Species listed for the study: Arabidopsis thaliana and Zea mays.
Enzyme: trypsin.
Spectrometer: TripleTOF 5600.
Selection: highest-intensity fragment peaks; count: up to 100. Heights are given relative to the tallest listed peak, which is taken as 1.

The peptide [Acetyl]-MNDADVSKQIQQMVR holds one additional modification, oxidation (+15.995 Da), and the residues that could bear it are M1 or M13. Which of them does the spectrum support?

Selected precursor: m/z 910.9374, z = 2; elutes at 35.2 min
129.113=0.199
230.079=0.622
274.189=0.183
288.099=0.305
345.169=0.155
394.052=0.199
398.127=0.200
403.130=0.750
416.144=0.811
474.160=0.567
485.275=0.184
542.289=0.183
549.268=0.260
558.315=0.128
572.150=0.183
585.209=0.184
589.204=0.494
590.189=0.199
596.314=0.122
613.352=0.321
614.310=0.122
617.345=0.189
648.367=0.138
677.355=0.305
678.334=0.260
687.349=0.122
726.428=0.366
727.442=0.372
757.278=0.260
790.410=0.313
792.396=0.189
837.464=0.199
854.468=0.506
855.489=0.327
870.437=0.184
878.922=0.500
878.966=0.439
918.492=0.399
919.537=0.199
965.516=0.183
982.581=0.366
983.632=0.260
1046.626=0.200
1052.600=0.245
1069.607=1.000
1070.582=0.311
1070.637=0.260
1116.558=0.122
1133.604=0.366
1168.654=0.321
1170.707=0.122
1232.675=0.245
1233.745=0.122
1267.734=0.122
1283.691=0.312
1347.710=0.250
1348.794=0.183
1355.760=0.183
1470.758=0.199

What is seen for b3 at 403.130, b4 at 474.160 and b5 at 589.204 fits M13 and does not fit M1. M13 is the modified position, so the peptide reads [Acetyl]-MNDADVSKQIQQM[Oxidation]VR.

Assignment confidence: confident, 99%
Identified fragments: 1069.607 [y9-64], 416.144 [internal NDAD], 403.130 [b3], 474.160 [b4], 589.204 [b5], 918.492 [y7], 726.428 [y6-64], 982.581 [y8-64], 1133.604 [y9], 790.410 [y6], 1283.691 [y11-64], 288.099 [b2], 677.355 [y5], 549.268 [y4], 757.278 [b7-18], 1347.710 [y11], 1232.675 [y10], 129.113 [imm R], 274.189 [y2], 572.150 [b5-17], 558.315 [y9-18^2], 1116.558 [y9-17]